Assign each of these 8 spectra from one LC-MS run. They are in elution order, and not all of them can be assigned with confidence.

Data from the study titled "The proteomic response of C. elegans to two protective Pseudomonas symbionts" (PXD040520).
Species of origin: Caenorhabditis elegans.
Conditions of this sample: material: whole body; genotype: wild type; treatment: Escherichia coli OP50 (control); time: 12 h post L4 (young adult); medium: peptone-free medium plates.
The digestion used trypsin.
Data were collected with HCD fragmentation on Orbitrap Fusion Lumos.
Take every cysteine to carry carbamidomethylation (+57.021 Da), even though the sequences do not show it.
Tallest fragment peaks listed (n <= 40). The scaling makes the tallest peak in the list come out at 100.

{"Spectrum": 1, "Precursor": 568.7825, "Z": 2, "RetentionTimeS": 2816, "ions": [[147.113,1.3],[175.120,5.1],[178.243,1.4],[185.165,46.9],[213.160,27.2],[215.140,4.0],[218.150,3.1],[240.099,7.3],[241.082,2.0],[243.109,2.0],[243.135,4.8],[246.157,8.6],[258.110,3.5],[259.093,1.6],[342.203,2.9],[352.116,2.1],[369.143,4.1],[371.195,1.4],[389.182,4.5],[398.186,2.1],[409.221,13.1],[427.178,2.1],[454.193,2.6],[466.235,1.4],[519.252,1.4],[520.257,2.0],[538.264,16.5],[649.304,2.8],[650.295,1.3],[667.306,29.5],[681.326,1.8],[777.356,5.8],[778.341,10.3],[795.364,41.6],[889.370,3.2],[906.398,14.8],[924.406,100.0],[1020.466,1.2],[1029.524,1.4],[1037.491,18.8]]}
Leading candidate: VLEQEEYAR
Conf.: confident
Elemental formula: C49H77N13O18 | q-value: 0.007
Interpreted peaks: y1 at 175.12 | a2 at 185.17 | b2 at 213.16 | internal LE-CO at 215.14 | internal EQ-H2O at 240.10 | internal EE-H2O at 241.08 | internal LE at 243.14 | y2 at 246.16 | internal EQ at 258.11 | internal EE at 259.09 | b3 at 342.20 | internal LEQ at 371.20 | y6-H2O++ at 389.18 | y6++ at 398.19 | y3 at 409.22 | y7-NH3++ at 454.19 | y8++ at 519.25 | y4-H2O at 520.26 | y4 at 538.26 | y5 at 667.31 | y6-H2O at 777.36 | y6-NH3 at 778.34 | y6 at 795.36 | y7-H2O at 906.40 | y7 at 924.41 | y8-NH3 at 1020.47 | y8 at 1037.49

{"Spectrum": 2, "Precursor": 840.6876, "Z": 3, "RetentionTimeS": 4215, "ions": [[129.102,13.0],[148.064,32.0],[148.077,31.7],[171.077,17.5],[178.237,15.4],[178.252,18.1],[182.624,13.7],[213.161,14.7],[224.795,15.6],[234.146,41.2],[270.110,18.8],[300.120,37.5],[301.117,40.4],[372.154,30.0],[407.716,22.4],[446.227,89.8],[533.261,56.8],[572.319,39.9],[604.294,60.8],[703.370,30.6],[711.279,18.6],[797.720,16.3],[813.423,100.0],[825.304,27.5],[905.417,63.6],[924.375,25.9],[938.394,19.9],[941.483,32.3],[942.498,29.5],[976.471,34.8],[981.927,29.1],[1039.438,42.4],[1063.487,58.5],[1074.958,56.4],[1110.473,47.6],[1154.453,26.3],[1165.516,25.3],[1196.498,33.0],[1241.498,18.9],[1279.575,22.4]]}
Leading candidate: unidentified

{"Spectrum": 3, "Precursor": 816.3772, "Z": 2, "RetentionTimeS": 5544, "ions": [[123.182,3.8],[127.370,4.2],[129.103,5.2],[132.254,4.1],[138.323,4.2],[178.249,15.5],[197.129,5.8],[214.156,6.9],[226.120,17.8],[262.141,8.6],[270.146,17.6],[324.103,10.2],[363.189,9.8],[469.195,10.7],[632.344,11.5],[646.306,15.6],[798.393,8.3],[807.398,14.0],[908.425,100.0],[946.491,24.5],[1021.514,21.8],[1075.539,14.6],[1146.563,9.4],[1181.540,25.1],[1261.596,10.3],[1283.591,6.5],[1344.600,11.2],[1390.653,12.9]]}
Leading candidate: TSVYCLPSSNSW(+3.99)AR
Conf.: doubtful
Interpreted peaks: b3-H2O at 270.15 | internal YC at 324.10 | b8 at 908.43 | y9 at 1021.51 | y10 at 1181.54 | y11 at 1344.60

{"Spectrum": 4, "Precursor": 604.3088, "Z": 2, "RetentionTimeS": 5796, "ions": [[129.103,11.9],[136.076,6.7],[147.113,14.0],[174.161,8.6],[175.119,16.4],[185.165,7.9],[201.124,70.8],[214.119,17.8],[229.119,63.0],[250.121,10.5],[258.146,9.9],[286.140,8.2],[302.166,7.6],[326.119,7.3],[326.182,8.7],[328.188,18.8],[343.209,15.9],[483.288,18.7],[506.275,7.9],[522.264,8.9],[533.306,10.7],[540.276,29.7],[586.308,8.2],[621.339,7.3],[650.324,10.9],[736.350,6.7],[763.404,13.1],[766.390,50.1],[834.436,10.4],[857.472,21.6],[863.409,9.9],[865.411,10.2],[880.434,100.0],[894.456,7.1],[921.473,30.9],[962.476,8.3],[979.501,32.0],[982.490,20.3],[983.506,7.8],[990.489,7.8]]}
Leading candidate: DLVNYPYPAR
Conf.: confident
Elemental formula: C56H82N14O16 | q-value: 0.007
Interpreted peaks: immonium Y at 136.08 | y1 at 175.12 | a2 at 201.12 | internal VN at 214.12 | b2 at 229.12 | y5++ at 302.17 | y3-NH3 at 326.18 | b3 at 328.19 | y3 at 343.21 | y4 at 506.28 | y6 at 766.39 | y7-NH3 at 863.41 | b7 at 865.41 | y7 at 880.43 | y8 at 979.50

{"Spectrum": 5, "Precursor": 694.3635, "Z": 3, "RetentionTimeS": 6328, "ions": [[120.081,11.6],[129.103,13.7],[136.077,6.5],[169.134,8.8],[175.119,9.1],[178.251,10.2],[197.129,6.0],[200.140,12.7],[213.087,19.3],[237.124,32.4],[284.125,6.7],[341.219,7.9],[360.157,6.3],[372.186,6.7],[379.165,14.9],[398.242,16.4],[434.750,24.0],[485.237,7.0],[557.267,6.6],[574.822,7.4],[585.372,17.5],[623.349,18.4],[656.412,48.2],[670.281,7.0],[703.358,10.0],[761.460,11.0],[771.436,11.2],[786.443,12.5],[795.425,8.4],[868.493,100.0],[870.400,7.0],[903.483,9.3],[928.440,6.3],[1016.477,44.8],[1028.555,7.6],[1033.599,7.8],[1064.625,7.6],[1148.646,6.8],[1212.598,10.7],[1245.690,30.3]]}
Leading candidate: TYNIIACPN(+0.98)SGKPYALVAK
Conf.: fairly confident
Elemental formula: C94H149N23O28S | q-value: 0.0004
Interpreted peaks: y1-H2O at 129.10 | immonium Y at 136.08 | a2 at 237.12 | internal NII at 341.22 | b3 at 379.17 | internal PN(+0.98)SGK at 485.24 | y11++ at 574.82 | y12++ at 623.35 | y13++ at 703.36 | y7 at 761.46 | y15++ at 795.43 | y11 at 1148.65 | y12 at 1245.69
Likely also present: KAPESGSPDFPVPDAPLTVR (3+), giving y1 at 175.12 | b2 at 200.14 | y5 at 585.37 | y6 at 656.41 | y7 at 771.44 | y8 at 868.49 | b10 at 1016.48 | b12 at 1212.60

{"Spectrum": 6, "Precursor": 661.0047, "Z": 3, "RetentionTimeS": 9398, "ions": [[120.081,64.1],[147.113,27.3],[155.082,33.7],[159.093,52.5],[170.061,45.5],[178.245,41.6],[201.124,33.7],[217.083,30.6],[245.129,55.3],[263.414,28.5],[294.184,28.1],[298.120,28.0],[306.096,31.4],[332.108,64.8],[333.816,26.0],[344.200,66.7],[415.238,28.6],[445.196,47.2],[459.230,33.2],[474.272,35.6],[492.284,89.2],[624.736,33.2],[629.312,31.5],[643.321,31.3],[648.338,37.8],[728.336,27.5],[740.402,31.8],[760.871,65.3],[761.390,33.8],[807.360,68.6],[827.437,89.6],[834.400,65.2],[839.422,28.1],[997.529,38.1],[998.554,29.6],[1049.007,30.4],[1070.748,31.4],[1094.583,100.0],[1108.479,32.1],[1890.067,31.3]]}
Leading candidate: DTDLVNDLPGLSFTPTFK selected as M+1
Conf.: confident
Elemental formula: C90H138N20O30 | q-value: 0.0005
Interpreted peaks: immonium F at 120.08 | y1 at 147.11 | b2 at 217.08 | y2 at 294.18 | b3 at 332.11 | b4 at 445.20 | y4-H2O at 474.27 | y4 at 492.28 | y6 at 740.40 | y7 at 827.44 | y9 at 997.53 | y10 at 1094.58

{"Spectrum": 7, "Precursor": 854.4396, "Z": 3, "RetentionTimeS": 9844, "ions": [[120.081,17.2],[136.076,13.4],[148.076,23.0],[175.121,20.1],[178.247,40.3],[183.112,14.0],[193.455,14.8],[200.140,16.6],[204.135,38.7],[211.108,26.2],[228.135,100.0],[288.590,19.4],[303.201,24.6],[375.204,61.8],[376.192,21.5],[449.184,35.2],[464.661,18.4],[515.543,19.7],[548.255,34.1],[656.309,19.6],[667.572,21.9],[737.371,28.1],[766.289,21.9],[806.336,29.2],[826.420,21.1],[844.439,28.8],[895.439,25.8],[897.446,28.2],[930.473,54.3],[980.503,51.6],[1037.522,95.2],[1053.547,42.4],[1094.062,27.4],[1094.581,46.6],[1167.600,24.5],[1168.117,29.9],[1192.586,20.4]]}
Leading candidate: no reliable match

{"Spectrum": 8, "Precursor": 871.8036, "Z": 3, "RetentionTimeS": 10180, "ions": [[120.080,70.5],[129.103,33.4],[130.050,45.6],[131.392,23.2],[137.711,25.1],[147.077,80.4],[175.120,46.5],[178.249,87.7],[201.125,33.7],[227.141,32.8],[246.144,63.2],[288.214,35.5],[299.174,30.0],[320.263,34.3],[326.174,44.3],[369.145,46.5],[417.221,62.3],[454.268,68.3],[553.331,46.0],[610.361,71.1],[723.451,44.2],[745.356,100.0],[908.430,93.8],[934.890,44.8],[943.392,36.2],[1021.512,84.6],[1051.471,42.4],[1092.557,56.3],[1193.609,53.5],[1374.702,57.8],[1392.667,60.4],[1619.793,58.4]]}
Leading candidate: (+26.02)-LGTVGVGLSIAGGIAQTALYNVDGGQR
Conf.: fairly confident
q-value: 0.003
Interpreted peaks: y1 at 175.12 | internal TV at 201.13 | internal IAGG at 299.17 | y4 at 417.22 | b5 at 454.27 | b6 at 553.33 | b7 at 610.36 | b8 at 723.45 | y7 at 745.36 | y8 at 908.43 | y9 at 1021.51 | y10 at 1092.56 | y11 at 1193.61 | y13-H2O at 1374.70 | y13 at 1392.67 | y16 at 1619.79